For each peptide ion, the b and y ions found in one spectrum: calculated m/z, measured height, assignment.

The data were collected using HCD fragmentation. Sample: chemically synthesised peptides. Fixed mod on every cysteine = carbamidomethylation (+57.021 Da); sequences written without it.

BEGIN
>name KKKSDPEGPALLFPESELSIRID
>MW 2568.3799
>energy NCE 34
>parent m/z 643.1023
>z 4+
129.1022 (I=280) [b2 2+]
134.0448 (I=60) [y1]
247.1288 (I=90) [y2]
257.1972 (I=40) [b2]
294.1792 (I=30) [b5 2+]
302.1767 (I=20) [y5 2+]
358.7187 (I=40) [y6 2+]
385.2922 (I=20) [b3]
403.2299 (I=200) [y3]
407.2269 (I=20) [b7 2+]
435.7376 (I=20) [b8 2+]
484.2640 (I=30) [b9 2+]
516.3140 (I=260) [y4]
519.7825 (I=250) [b10 2+]
576.3246 (I=759) [b11 2+]
579.8037 (I=420) [y10 2+]
587.3511 (I=100) [b5]
603.3461 (I=839) [y5]
632.8666 (I=979) [b12 2+]
653.3379 (I=30) [y11 2+]
684.4039 (I=40) [b6]
706.4008 (I=999) [b13 2+]
716.4301 (I=440) [y6]
754.9272 (I=20) [b14 2+]
813.4465 (I=40) [b7]
814.4356 (I=20) [y22 3+]
819.4485 (I=80) [b15 2+]
845.4727 (I=120) [y7]
862.9645 (I=30) [b16 2+]
870.4680 (I=30) [b8]
927.4858 (I=110) [b17 2+]
932.5048 (I=320) [y8]
1038.5579 (I=20) [b10]
1061.5474 (I=100) [y9]
1151.6418 (I=30) [b11]
1158.6001 (I=130) [y10]
1264.7260 (I=10) [b12]
END

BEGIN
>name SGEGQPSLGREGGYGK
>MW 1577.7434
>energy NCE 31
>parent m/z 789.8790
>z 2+
145.0608 (I=50) [b2]
147.1128 (I=50) [y1]
204.1343 (I=90) [y2]
274.1034 (I=160) [b3]
331.1248 (I=70) [b4]
367.1976 (I=10) [y3]
424.2191 (I=10) [y4]
459.1834 (I=160) [b5]
481.2405 (I=30) [y5]
560.7909 (I=190) [y11 2+]
624.8202 (I=10) [y12 2+]
653.3309 (I=150) [y13 2+]
716.8262 (I=10) [b15 2+]
717.8522 (I=40) [y14 2+]
746.3630 (I=40) [y15 2+]
823.4057 (I=110) [y8]
936.4897 (I=60) [y9]
969.4749 (I=20) [b10]
1023.5218 (I=70) [y10]
1098.5175 (I=30) [b11]
1120.5746 (I=999) [y11]
1212.5603 (I=30) [b13]
1305.6545 (I=40) [y13]
1375.6237 (I=50) [b14]
1432.6451 (I=20) [b15]
END

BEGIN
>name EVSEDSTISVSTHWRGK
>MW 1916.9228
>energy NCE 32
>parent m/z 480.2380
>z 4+
147.1128 (I=90) [y1]
204.1343 (I=40) [y2]
229.1183 (I=60) [b2]
342.1904 (I=100) [y5 2+]
360.2354 (I=40) [y3]
390.8841 (I=10) [y10 3+]
392.7143 (I=60) [y6 2+]
436.2303 (I=320) [y7 2+]
485.7645 (I=200) [y8 2+]
529.2805 (I=999) [y9 2+]
546.3147 (I=180) [y4]
560.2198 (I=40) [b5]
585.8226 (I=340) [y10 2+]
636.3464 (I=80) [y11 2+]
679.8624 (I=50) [y12 2+]
683.3736 (I=130) [y5]
737.3759 (I=70) [y13 2+]
784.4213 (I=100) [y6]
871.4533 (I=270) [y7]
970.5217 (I=40) [y8]
1057.5537 (I=90) [y9]
END

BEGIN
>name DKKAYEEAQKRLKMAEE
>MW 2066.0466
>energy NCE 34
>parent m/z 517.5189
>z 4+
148.0604 (I=999) [y1]
244.1292 (I=104) [b2]
277.1030 (I=26) [y2]
303.6659 (I=39) [b5 2+]
368.1872 (I=39) [b6 2+]
372.2242 (I=39) [b3]
401.8887 (I=26) [y10 3+]
432.7085 (I=26) [b7 2+]
443.2613 (I=65) [b4]
444.9029 (I=13) [y11 3+]
468.2271 (I=26) [b8 2+]
502.7815 (I=26) [y8 2+]
530.2984 (I=39) [b13 3+]
542.2715 (I=13) [y13 3+]
565.9506 (I=13) [y14 3+]
566.8108 (I=39) [y9 2+]
573.9785 (I=26) [b14 3+]
597.6576 (I=91) [b15 3+]
602.3293 (I=260) [y10 2+]
606.3246 (I=65) [b5]
608.6489 (I=117) [y15 3+]
640.6718 (I=104) [b16 3+]
651.3472 (I=52) [y16 3+]
666.8506 (I=234) [y11 2+]
674.3544 (I=39) [b11 2+]
720.3597 (I=52) [y6]
730.8964 (I=26) [b12 2+]
731.3719 (I=130) [y12 2+]
735.3672 (I=26) [b6]
812.9036 (I=13) [y13 2+]
848.4222 (I=39) [y14 2+]
END

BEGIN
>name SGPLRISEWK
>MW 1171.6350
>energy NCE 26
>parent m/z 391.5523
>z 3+
145.0608 (I=200) [b2]
147.1128 (I=100) [y1]
256.1530 (I=10) [b5 2+]
333.1921 (I=280) [y2]
409.7296 (I=70) [y6 2+]
462.2347 (I=10) [y3]
466.2716 (I=310) [y7 2+]
511.2987 (I=10) [b5]
514.7980 (I=999) [y8 2+]
543.3087 (I=559) [y9 2+]
549.2667 (I=40) [y4]
662.3508 (I=20) [y5]
818.4519 (I=10) [y6]
END

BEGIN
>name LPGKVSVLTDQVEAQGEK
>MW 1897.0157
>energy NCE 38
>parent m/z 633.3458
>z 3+
147.1128 (I=260) [y1]
211.1441 (I=110) [b2]
268.1656 (I=80) [b3]
276.1554 (I=90) [y2]
331.1612 (I=50) [y6 2+]
333.1768 (I=579) [y3]
341.2183 (I=50) [b7 2+]
396.2605 (I=100) [b4]
461.2354 (I=310) [y4]
495.3289 (I=170) [b5]
505.7977 (I=70) [b10 2+]
532.2725 (I=729) [y5]
582.3610 (I=120) [b6]
661.3151 (I=999) [y6]
681.4294 (I=400) [b7]
760.3835 (I=569) [y7]
794.5134 (I=150) [b8]
888.4421 (I=140) [y8]
895.5612 (I=20) [b9]
1003.4691 (I=180) [y9]
1010.5881 (I=60) [b10]
1104.5167 (I=150) [y10]
1138.6466 (I=30) [b11]
1217.6008 (I=60) [y11]
END

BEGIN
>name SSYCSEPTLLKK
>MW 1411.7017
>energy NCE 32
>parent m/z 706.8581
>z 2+
147.1128 (I=220) [y1]
175.0713 (I=160) [b2]
275.2078 (I=370) [y2]
338.1347 (I=140) [b3]
388.2918 (I=240) [y3]
498.1653 (I=90) [b4]
501.3759 (I=110) [y4]
538.2944 (I=360) [y9 2+]
585.1973 (I=20) [b5]
602.4236 (I=50) [y5]
619.8261 (I=420) [y10 2+]
663.3421 (I=120) [y11 2+]
699.4763 (I=999) [y6]
714.2399 (I=30) [b6]
828.5189 (I=210) [y7]
915.5510 (I=989) [y8]
1025.4244 (I=20) [b9]
1075.5817 (I=729) [y9]
1138.5085 (I=20) [b10]
1238.6449 (I=150) [y10]
END

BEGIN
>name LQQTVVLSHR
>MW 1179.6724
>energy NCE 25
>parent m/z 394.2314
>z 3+
156.5926 (I=20) [y2 2+]
175.1190 (I=130) [y1]
200.1086 (I=40) [y3 2+]
242.1499 (I=280) [b2]
256.6506 (I=150) [y4 2+]
306.1848 (I=130) [y5 2+]
312.1779 (I=130) [y2]
355.7190 (I=40) [y6 2+]
370.2085 (I=60) [b3]
399.2099 (I=829) [y3]
406.2429 (I=80) [y7 2+]
470.2722 (I=160) [y8 2+]
471.2562 (I=150) [b4]
512.2939 (I=999) [y4]
534.3015 (I=90) [y9 2+]
570.3246 (I=120) [b5]
611.3624 (I=539) [y5]
669.3930 (I=50) [b6]
710.4308 (I=130) [y6]
811.4785 (I=80) [y7]
END

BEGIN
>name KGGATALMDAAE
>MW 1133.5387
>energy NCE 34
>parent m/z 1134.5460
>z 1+
186.1237 (I=20) [b2]
219.0975 (I=30) [y2]
243.1452 (I=60) [b3]
314.1823 (I=270) [b4]
405.1616 (I=30) [y4]
415.2299 (I=330) [b5]
486.2671 (I=819) [b6]
536.2021 (I=50) [y5]
599.3511 (I=999) [b7]
649.2861 (I=40) [y6]
730.3916 (I=629) [b8]
845.4186 (I=929) [b9]
916.4557 (I=470) [b10]
987.4928 (I=330) [b11]
END

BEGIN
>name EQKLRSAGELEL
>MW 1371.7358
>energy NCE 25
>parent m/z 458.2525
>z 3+
132.1019 (I=999) [y1]
258.1085 (I=90) [b2]
261.1445 (I=40) [y2]
435.7432 (I=10) [b8 2+]
500.2645 (I=390) [b9 2+]
556.8066 (I=589) [b10 2+]
621.3279 (I=809) [b11 2+]
655.3886 (I=10) [b5]
742.4206 (I=40) [b6]
813.4577 (I=10) [b7]
870.4792 (I=10) [b8]
999.5218 (I=90) [b9]
1112.6058 (I=40) [b10]
END

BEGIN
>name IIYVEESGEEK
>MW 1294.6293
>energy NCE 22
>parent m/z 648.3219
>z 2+
227.1754 (I=500) [b2]
276.1554 (I=20) [y2]
390.2387 (I=170) [b3]
462.2195 (I=30) [y4]
489.3072 (I=60) [b4]
535.2379 (I=230) [y9 2+]
549.2515 (I=50) [y5]
591.7798 (I=30) [y10 2+]
618.3497 (I=30) [b5]
678.2941 (I=90) [y6]
747.3923 (I=10) [b6]
807.3367 (I=300) [y7]
906.4051 (I=240) [y8]
1069.4684 (I=999) [y9]
1182.5525 (I=50) [y10]
END

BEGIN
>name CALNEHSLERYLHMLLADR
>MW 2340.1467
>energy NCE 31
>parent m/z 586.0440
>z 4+
175.1190 (I=360) [y1]
232.0750 (I=490) [b2]
345.1591 (I=220) [b3]
361.1830 (I=240) [y3]
428.2289 (I=70) [y7 2+]
474.2671 (I=659) [y4]
541.9280 (I=200) [b13 3+]
585.3104 (I=170) [y14 3+]
587.3511 (I=569) [y5]
628.3246 (I=230) [y15 3+]
660.9976 (I=230) [b16 3+]
666.3389 (I=599) [y16 3+]
704.0336 (I=999) [y17 3+]
718.3916 (I=410) [y6]
727.7126 (I=210) [y18 3+]
743.8590 (I=220) [b12 2+]
765.4165 (I=230) [y12 2+]
808.9325 (I=500) [y13 2+]
812.3884 (I=390) [b13 2+]
877.4620 (I=190) [y14 2+]
941.9833 (I=70) [y15 2+]
END

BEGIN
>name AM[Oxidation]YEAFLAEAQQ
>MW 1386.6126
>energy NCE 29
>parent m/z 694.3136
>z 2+
147.0764 (I=999) [y1]
219.0798 (I=240) [b2]
275.1350 (I=380) [y2]
346.1721 (I=260) [y3]
382.1431 (I=110) [b3]
475.2147 (I=130) [y4]
511.1857 (I=190) [b4]
546.2518 (I=200) [y5]
582.2228 (I=200) [b5]
659.3359 (I=140) [y6]
729.2913 (I=300) [b6]
806.4043 (I=40) [y7]
842.3753 (I=280) [b7]
877.4414 (I=20) [y8]
913.4124 (I=200) [b8]
1042.4550 (I=100) [b9]
1113.4921 (I=30) [b10]
END

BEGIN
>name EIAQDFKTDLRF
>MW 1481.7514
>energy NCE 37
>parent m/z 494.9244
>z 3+
166.0863 (I=90) [y1]
218.1394 (I=40) [y3 2+]
243.1339 (I=30) [b2]
322.1874 (I=50) [y2]
390.2242 (I=120) [y6 2+]
435.2714 (I=999) [y3]
463.7584 (I=120) [y7 2+]
521.2719 (I=90) [y8 2+]
550.2984 (I=200) [y4]
585.3011 (I=40) [y9 2+]
620.8196 (I=130) [y10 2+]
651.3461 (I=629) [y5]
779.4410 (I=280) [y6]
926.5094 (I=160) [y7]
1041.5364 (I=190) [y8]
END